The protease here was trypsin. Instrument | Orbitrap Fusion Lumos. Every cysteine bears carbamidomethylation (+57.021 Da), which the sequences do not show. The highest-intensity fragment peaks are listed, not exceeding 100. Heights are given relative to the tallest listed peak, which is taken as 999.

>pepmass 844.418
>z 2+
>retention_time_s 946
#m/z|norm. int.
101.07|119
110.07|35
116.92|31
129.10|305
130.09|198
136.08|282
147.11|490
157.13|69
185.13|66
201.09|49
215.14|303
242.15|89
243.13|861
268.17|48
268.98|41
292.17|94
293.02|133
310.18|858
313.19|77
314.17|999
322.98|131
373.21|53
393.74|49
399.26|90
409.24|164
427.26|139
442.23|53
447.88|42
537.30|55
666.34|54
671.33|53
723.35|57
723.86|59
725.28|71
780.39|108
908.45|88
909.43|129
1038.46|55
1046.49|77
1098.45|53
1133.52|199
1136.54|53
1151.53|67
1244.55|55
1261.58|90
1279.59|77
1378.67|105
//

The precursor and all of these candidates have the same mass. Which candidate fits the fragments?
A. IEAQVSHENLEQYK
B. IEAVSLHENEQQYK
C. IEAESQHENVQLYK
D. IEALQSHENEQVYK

D; IEALQSHENEQVYK.

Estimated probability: 99%
Fragment ions: immonium Q at 101.07; immonium H at 110.07; y1-H2O at 129.10; y1-NH3 at 130.09; immonium Y at 136.08; y1 at 147.11; int. AL-CO at 157.13; int. AL at 185.13; int. EA at 201.09; a2 at 215.14; int. LQ at 242.15; b2 at 243.13; y2-H2O at 292.17; y2 at 310.18; int. ALQ at 313.19; b3 at 314.17; a4 at 399.26; y3 at 409.24; b4 at 427.26; int. EALQ at 442.23; y4 at 537.30; y5 at 666.34; y12 2+ at 723.35; y12 2+ 13C at 723.86; y6 at 780.39; b8 at 908.45; y7 at 909.43; y8 at 1046.49; y9 at 1133.52; b10 at 1151.53; y10-NH3 at 1244.55; y10 at 1261.58; b11 at 1279.59; b12 at 1378.67